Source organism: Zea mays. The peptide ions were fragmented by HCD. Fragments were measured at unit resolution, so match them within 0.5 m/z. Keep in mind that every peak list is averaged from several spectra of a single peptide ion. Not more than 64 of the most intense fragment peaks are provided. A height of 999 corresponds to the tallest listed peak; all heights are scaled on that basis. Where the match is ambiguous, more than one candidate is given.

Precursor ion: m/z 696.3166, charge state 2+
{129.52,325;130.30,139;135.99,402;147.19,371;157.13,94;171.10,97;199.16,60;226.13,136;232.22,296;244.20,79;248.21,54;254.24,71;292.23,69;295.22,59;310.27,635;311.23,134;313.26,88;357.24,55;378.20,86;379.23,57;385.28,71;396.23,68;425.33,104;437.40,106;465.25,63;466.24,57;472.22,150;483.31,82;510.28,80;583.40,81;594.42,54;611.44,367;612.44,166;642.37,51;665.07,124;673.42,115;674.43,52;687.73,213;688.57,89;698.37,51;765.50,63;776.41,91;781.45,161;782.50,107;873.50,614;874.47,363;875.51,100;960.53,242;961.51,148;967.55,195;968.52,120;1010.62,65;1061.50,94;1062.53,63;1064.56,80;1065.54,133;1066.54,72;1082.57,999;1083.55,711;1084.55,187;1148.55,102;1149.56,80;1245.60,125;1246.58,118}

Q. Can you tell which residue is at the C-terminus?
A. The residue is lysine (K).

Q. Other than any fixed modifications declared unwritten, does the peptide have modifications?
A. No, none to report.

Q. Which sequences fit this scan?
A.
1. RPMPEPGSDDYK (confidence 0.99)

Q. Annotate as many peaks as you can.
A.
Y immonium 135.99
y1 147.19
a2 226.13
b2 254.24
y2-H2O 292.23
y2 310.27
a3 357.24
b3 385.28
y3 425.33
b4-NH3 465.25
a5 583.40
b5-NH3 594.42
b5 611.44
b5 isotope 612.44
precursor-H2O++ 687.73
b7 765.50
y7 781.45
b9 967.55
b9 isotope 968.52
b10-H2O 1064.56
b10-NH3 1065.54
b10-NH3 isotope 1066.54
b10 1082.57
b10 isotope 1083.55
b11 1245.60
b11 isotope 1246.58

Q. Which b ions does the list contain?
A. b2, b3, b5, b7, b9, b10 and b11.

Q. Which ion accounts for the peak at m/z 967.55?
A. m/z 967.55 represents b9, namely the first 9 residues (RPMPEPGSD), charge 1+.

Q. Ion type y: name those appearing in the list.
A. y1, y2, y3 and y7.

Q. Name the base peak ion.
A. Ion b10 is the peak at m/z 1082.57: the first 10 residues (RPMPEPGSDD), charge 1+.